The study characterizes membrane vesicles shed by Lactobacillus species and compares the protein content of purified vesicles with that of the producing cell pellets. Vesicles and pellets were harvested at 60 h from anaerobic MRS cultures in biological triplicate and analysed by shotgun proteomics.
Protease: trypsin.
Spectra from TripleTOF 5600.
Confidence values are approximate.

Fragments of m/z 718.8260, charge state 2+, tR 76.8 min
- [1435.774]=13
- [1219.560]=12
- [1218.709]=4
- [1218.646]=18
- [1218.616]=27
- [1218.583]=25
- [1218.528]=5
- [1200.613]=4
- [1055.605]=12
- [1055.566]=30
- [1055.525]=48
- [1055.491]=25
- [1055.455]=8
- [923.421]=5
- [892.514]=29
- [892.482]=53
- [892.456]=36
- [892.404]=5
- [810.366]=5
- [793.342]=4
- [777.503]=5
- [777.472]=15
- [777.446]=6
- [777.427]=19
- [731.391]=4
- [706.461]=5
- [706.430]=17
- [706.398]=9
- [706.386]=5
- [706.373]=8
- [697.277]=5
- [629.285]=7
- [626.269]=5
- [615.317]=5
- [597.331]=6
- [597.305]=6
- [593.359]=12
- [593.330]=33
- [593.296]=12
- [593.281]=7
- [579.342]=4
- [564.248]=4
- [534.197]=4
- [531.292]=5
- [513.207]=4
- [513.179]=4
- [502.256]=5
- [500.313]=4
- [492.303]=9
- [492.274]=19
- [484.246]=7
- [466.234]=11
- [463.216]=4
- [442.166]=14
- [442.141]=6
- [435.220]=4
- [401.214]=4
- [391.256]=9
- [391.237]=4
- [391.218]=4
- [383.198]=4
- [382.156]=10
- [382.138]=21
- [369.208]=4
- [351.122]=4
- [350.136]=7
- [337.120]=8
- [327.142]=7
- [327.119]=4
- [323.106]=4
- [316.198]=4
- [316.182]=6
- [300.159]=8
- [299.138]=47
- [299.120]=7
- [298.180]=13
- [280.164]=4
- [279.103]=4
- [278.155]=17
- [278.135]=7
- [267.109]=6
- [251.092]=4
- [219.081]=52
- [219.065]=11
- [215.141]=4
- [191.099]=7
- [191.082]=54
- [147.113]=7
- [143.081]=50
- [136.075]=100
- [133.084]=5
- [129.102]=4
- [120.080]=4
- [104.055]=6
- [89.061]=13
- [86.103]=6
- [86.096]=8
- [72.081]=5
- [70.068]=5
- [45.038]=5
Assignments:
| m/z | ion |
|---|---|
| 86.10 | immonium L/I |
| 104.06 | immonium M |
| 129.10 | y1-H2O |
| 136.08 | immonium Y |
| 147.11 | y1 |
| 191.08 | a2 |
| 219.08 | b2 |
| 278.16 | y2 |
| 298.18 | int. ITT-H2O |
| 300.16 | int. DAI |
| 316.18 | int. ITT |
| 350.14 | int. YDA |
| 382.14 | b3 |
| 391.24 | y3 |
| 442.17 | int. YYD |
| 463.22 | int. YDAI |
| 492.27 | y4 |
| 593.33 | y5 |
| 706.43 | y6 |
| 777.45 | y7 |
| 892.48 | y8 |
| 1055.53 | y9 |
| 1200.61 | y10-H2O |
| 1218.62 | y10 |
Candidates, best first:
  SMYYDAITTLMK (prob. 99%)
PTMs: none
Chemical formula: C64H101N13O20S2
Monoisotopic mass: 1435.6727 Da
Error: -24.5 ppm
Matched intensity: 43%
Bonds covered: 10 of 11
Species: Limosilactobacillus reuteri
Residues whose order the peaks leave open: S1-M2